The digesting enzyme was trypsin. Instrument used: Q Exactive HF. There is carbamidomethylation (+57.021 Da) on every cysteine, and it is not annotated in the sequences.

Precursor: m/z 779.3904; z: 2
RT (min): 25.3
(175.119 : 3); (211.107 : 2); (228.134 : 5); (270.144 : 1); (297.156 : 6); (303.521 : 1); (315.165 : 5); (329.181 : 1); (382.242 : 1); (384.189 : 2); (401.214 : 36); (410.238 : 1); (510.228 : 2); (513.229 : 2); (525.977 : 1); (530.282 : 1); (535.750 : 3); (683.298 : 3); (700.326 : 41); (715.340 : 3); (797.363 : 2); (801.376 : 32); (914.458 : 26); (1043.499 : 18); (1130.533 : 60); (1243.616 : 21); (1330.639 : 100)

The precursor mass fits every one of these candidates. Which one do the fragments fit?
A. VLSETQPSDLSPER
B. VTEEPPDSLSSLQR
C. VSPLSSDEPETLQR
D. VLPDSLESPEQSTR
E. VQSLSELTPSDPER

Option E: VQSLSELTPSDPER. The number of matched b and y ions is 3 for A, 1 for B, 1 for C, 1 for D and 11 for E.

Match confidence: secure, 99%
Matched peaks: 175.12 y1 +R | 401.21 y3 +PE | 700.33 y6 +PSD | 801.38 y7 +T | 914.46 y8 +L | 1043.50 y9 +E | 1130.53 y10 +S | 1243.62 y11 +L | 1330.64 y12 +S | 228.13 b2 +VQ | 315.17 b3 +S | 384.19 y3-NH3 | 683.30 y6-NH3 | 211.11 b2-NH3 | 297.16 b3-H2O | 410.24 b4-H2O | 329.18 int QSL